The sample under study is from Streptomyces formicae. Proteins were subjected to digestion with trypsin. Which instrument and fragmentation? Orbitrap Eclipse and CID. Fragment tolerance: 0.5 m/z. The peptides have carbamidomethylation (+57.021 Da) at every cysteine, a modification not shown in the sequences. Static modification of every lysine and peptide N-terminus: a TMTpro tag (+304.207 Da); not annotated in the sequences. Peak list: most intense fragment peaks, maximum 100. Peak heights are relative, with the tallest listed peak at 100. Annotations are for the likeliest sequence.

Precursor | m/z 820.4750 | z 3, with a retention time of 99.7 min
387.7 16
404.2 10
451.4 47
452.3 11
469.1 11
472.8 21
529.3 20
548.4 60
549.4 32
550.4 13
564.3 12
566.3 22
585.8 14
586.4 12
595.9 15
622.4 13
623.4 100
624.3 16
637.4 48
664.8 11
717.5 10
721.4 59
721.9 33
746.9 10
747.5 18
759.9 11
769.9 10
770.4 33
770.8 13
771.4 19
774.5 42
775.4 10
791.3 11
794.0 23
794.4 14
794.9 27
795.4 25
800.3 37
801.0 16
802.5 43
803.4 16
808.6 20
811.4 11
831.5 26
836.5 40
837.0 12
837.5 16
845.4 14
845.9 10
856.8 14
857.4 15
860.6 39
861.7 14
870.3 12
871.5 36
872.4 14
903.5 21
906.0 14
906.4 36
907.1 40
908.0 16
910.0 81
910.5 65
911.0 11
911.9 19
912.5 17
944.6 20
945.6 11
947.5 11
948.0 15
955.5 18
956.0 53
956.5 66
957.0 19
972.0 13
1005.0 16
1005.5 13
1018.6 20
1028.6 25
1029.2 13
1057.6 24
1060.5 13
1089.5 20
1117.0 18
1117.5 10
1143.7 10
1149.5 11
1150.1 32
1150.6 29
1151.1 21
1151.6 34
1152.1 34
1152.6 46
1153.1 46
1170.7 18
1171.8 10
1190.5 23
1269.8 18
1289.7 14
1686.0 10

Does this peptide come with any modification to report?
No, none.

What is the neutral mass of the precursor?
It comes to 2458.403 Da, via (m/z − 1.00728) × 3.

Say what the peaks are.
404.2 b1; 451.4 y1; 452.3 y1 isotope; 529.3 b8^2; 585.8 b9^2; 595.9 y7^2; 637.4 y3; 717.5 b4; 774.5 y4 or b5; 831.5 b6; 903.5 y5; 911.9 b14^2; 944.6 b7; 945.6 b7 isotope; 972.0 y15^2; 1005.0 b16^2; 1028.6 y16^2; 1057.6 b8; 1089.5 y6; 1170.7 b9; 1171.8 b9 isotope; 1190.5 y7; 1269.8 b10; 1289.7 y8; 1686.0 y12 or b13

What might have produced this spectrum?
VLAEGGLLIVTWEHGEK
Match probability: 0.99

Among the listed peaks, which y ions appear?
y1, y3, y5, y6, y7, y8, y15 and y16.

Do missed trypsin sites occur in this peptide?
None were missed.

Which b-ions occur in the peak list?
b1, b4, b6, b7, b8, b9, b10, b14 and b16.

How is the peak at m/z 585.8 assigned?
The ion b9^2 gives the peak at m/z 585.8; it corresponds to the first 9 residues (VLAEGGLLI), charge 2+.